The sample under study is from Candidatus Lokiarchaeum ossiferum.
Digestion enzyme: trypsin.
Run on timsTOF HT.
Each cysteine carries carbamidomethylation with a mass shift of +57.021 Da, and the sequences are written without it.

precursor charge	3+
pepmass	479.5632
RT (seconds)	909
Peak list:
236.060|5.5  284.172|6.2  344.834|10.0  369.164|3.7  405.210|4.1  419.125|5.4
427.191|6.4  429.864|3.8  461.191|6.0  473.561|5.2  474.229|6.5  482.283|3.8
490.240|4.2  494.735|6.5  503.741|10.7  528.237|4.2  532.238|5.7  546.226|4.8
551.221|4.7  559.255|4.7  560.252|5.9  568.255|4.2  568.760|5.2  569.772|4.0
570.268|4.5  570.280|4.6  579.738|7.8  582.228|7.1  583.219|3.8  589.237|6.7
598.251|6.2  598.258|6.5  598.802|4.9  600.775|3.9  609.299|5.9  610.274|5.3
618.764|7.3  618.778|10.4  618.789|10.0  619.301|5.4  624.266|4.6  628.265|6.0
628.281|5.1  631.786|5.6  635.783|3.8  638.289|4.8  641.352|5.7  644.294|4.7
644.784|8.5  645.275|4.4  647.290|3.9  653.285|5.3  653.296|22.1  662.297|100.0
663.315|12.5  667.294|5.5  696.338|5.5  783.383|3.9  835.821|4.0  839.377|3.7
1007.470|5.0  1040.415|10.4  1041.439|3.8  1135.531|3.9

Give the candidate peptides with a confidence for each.
ISTEHLQNDDHK
How sure: 0.99
Close rivals: none found

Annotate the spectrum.
284.17 = y2; 405.21 = b7(2+); 473.56 = precursor-H2O(3+); 494.74 = y8-H2O(2+); 503.74 = y8(2+); 559.26 = y9-H2O(2+); 568.26 = y9(2+); 568.76 = y9(2+)+i; 610.27 = y10-NH3(2+); 618.79 = y10(2+); 628.27 = y5; 653.30 = y11-H2O(2+); 662.30 = y11(2+); 1135.53 = y9